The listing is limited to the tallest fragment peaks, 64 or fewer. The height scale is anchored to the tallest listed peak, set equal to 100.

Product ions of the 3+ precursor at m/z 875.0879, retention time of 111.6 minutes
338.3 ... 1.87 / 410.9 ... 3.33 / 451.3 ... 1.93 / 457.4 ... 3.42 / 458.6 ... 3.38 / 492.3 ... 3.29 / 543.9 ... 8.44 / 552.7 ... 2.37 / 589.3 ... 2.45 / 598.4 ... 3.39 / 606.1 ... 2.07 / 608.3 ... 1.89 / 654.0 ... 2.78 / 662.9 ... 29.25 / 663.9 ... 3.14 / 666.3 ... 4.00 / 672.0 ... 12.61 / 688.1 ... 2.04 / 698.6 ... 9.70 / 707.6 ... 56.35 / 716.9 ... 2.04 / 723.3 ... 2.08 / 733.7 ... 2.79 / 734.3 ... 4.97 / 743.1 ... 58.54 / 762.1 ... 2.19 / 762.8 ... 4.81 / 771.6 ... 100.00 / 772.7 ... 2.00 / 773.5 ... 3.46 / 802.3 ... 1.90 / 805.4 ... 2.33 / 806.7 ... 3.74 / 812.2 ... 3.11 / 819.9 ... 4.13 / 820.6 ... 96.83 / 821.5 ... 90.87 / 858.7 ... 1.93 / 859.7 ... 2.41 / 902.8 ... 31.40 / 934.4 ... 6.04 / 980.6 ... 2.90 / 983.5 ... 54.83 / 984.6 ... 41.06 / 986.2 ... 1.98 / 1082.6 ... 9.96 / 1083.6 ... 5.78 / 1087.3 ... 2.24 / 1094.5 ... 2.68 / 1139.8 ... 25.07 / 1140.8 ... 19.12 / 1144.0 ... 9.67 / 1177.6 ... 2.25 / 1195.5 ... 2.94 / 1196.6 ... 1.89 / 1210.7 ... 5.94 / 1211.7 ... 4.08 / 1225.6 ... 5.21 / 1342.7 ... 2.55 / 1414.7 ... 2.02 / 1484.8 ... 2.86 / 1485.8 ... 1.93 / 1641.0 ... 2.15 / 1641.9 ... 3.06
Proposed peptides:
  [+229.1629]-VQSC[+57.0215]TEC[+57.0215]TFAAGVYPGSQLYR (99%)
PTMs: a TMT 6/10/11-plex tag on the N-terminus, carbamidomethylation on C4 and carbamidomethylation on C7 | Precursor mass error: +0.4 ppm | Protein match: Zymogen granule membrane glycoprotein (PAPYR_1452, A0ABQ8UT05) | Residues: 1349-1369 | Species: Paratrimastix pyriformis | Measured neutral mass: 2622.242 Da
Assigned peaks:
- 338.3: y2
- 410.9: y7^2
- 451.3: y3
- 457.4: b2
- 492.3: y8^2
- 606.1: y11^2
- 662.9: b9-H2O^2
- 666.3: y5
- 672.0: b9^2
- 698.6: b10-H2O^2
- 707.6: b10^2
- 723.3: y6
- 743.1: b11^2
- 771.6: b12^2
- 805.4: b5
- 820.6: y7
- 902.8: b14^2
- 934.4: b6
- 983.5: y8
- 984.6: y8 iso1
- 1082.6: y9
- 1083.6: y9 iso1
- 1094.5: b7
- 1139.8: y10 or y20-NH3^2
- 1144.0: b19^2
- 1177.6: b8-H2O
- 1195.5: b8
- 1196.6: b8 iso1
- 1210.7: y11
- 1211.7: y11 iso1
- 1342.7: b9
- 1484.8: b11
- 1485.8: b11 iso1

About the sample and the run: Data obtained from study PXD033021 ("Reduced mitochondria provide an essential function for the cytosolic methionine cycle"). Species of origin: Paratrimastix pyriformis. enzyme=trypsin. MS instrument: Orbitrap Fusion | fragmentation: CID. Fragment m/z values are accurate only to about 0.5.